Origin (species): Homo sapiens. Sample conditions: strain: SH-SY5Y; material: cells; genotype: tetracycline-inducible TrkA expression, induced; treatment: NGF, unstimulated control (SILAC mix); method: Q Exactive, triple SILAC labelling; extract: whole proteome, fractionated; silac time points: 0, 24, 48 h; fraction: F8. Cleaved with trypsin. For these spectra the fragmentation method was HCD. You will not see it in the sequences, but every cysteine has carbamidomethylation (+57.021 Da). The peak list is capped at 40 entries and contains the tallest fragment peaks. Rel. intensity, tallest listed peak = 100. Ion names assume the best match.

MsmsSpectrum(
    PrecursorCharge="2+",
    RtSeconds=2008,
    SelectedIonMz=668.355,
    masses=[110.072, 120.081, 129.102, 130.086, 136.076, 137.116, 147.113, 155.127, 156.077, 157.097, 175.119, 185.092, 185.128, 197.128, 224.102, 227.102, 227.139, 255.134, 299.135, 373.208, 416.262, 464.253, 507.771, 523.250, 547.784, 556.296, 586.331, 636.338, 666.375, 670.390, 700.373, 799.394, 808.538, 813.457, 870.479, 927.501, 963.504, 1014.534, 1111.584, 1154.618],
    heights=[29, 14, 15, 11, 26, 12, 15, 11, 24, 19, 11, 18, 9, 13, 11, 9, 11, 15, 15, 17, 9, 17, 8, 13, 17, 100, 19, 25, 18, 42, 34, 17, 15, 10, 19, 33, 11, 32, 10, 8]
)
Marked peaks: y1-H2O = 129.10, y1-NH3 = 130.09, y1 = 147.11, internal-PS-CO = 157.10, internal-PS = 185.09, a2 = 197.13, internal-PE = 227.10, internal-PSGG = 299.14, y3 = 373.21, y9^2+ = 464.25, y10^2+ = 507.77, b6 = 523.25, y11-NH3^2+ = 547.78, y11^2+ = 556.30, y5 = 586.33, b7 = 636.34, y6 = 700.37, y7 = 813.46, y8 = 870.48, y9 = 927.50, b10 = 963.50, y10 = 1014.53, y11 = 1111.58
Call: [-17.0265]-QLPSGGLNGRPEK
Assignment confidence: firm, 99%
Alternatives: nothing close
Mods: cyclisation to pyroglutamate on the N-terminus | Formula: C57H94N18O19 | Theoretical neutral mass: 1334.6943 Da | Matched intensity: 63% | Protein match: Geranylgeranyl transferase type-2 subunit beta (RABGGTB, P53611) | Measured neutral mass: 1334.695 Da | Order not shown by the fragments: Q1-L2, G9-R10, P11-E12